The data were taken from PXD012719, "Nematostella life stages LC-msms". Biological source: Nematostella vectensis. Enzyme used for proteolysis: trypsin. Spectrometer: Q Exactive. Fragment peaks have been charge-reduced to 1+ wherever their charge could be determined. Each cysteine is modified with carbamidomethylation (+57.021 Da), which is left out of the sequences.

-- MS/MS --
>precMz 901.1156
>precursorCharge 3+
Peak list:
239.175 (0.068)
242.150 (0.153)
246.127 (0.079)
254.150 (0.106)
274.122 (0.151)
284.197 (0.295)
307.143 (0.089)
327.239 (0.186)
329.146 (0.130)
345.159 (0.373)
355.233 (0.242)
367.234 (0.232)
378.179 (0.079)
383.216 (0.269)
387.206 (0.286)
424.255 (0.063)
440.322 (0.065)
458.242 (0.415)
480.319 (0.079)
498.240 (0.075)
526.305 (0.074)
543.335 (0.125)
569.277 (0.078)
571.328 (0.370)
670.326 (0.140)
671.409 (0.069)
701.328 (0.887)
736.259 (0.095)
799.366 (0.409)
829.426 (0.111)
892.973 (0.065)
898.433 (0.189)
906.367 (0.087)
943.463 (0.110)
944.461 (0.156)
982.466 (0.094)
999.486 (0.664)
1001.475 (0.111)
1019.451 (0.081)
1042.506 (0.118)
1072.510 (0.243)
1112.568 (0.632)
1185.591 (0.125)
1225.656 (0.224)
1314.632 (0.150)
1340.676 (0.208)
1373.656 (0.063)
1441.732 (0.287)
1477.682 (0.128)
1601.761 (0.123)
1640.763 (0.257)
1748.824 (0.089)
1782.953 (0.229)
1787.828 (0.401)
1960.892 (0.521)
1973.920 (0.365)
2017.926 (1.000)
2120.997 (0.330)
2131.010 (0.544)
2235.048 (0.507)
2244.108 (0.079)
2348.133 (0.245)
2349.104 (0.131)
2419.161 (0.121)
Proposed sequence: ALCLLLGPDFCTDIITVETADHAR
P(correct): 99%
Other candidates: n/a
Chemical formula: C117H189N31O38S2
Precursor error: -0.1 ppm
Bond coverage: 18 of 23
Measured neutral mass: 2700.325 Da
Peak assignments: 2017.926 y18, 999.486 y9, 1112.568 y10, 2131.010 y19, 1960.892 y17, 458.242 b4, 799.366 y7, 345.159 b3, 571.328 b5, 284.197 int LLG, 1441.732 y13, 387.206 int LCL, 383.216 y3, 1225.656 y11, 1340.676 y12, 898.433 y8, 274.122 int LC, 670.326 y6, 543.335 a5, 1601.761 y14, 736.259 int PDFCTD, 982.466 y9-NH3, 1748.824 y15, 246.127 int LC-CO, 2244.108 y20, 569.277 y5, 498.240 y4